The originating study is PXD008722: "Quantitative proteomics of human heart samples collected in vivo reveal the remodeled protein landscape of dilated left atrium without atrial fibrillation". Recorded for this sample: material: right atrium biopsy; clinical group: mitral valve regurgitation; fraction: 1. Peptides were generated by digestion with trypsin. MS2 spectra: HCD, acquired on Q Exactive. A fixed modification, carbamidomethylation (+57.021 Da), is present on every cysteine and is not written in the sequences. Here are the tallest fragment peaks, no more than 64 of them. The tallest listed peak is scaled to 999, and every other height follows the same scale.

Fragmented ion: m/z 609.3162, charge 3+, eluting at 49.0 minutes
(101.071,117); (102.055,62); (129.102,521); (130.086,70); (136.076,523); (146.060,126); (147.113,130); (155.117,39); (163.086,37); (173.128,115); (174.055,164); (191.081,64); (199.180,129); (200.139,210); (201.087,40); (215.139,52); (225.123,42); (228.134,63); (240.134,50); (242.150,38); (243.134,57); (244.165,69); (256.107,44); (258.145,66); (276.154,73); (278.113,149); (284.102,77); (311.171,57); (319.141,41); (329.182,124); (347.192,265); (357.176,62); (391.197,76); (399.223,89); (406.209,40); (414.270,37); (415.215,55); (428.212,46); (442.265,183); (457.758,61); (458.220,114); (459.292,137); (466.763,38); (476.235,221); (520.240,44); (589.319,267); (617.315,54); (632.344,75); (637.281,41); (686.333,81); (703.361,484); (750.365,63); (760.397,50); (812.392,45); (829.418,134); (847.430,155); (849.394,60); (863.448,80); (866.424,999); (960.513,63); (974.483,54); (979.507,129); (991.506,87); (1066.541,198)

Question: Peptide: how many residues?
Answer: The peptide has 15 residues.

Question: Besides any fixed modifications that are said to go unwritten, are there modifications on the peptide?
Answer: Affirmative: oxidation to kynurenine on W5.

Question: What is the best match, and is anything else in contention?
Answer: {"AKELW[Trp->Kynurenin]QSIYNLEAEK": "90%"}

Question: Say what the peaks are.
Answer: {"101.071": "imm(Q)", "102.055": "imm(E)", "129.102": "y1-H2O", "130.086": "y1-NH3", "136.076": "imm(Y)", "147.113": "y1", "200.139": "b2", "201.087": "internal-EA", "215.139": "internal-EL-CO", "225.123": "internal-EL-H2O", "228.134": "internal-NL", "243.134": "internal-EL", "258.145": "y2-H2O", "276.154": "y2", "278.113": "internal-YN", "311.171": "b3-H2O", "319.141": "internal-W[Trp->Kynurenin]Q", "329.182": "b3", "347.192": "y3", "357.176": "internal-NLE", "391.197": "internal-IYN", "414.270": "a4", "415.215": "b7-H2O++", "428.212": "internal-NLEA", "442.265": "b4", "458.220": "y4-H2O", "476.235": "y4", "520.240": "internal-YNLE", "589.319": "y5", "632.344": "b5", "686.333": "y6-NH3", "703.361": "y6", "760.397": "b6", "829.418": "b7-H2O", "847.430": "b7", "849.394": "y7-NH3", "866.424": "y7", "960.513": "b8", "979.507": "y8", "1066.541": "y9"}

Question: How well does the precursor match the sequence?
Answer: +0.5 ppm, based on a calculated m/z of 609.3159.